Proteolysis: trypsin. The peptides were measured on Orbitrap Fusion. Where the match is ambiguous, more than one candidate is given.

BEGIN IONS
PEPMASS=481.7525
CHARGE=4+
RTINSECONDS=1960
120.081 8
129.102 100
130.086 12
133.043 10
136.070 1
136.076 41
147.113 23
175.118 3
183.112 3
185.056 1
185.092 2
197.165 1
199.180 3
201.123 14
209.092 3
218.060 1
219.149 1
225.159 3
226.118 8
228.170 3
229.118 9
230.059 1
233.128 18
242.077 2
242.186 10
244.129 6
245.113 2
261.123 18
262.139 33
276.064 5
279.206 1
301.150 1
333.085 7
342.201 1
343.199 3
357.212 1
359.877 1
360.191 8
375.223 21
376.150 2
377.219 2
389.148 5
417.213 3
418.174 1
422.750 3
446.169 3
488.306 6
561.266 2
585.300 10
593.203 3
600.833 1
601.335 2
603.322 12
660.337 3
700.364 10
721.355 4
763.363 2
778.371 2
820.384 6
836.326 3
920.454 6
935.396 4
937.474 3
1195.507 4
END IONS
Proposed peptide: LKPYVKDPYGC[Carbamidomethyl]DLLDK, probability 99%
Modified residues: carbamidomethylation on C11; Elemental formula: C88H138N20O26S; Monoisotopic mass: 1922.9812 Da; Error: -0.2 ppm; Backbone bonds with an ion: 8 of 15; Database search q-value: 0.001; Measured neutral mass: 1922.981 Da
Interpreted peaks: 147.113 is y1; 262.139 is y2; 375.223 is y3; 488.306 is y4; 763.363 is y6; 820.384 is y7; 242.186 is b2; 422.750 is b7²⁺; 129.102 is y1-H2O; 130.086 is y1-NH3; 244.129 is y2-H2O; 245.113 is y2-NH3; 357.212 is y3-H2O; 225.159 is b2-NH3; 333.085 is internal GC[Carbamidomethyl]D; 342.201 is internal DLL; 343.199 is internal VKD; 360.191 is internal PYV; 376.150 is internal DPY; 389.148 is internal C[Carbamidomethyl]DL; 446.169 is internal GC[Carbamidomethyl]DL; 593.203 is internal PYGC[Carbamidomethyl]D; 700.364 is internal PYVKDP; 133.043 is C(cam) immonium; 136.076 is Y immonium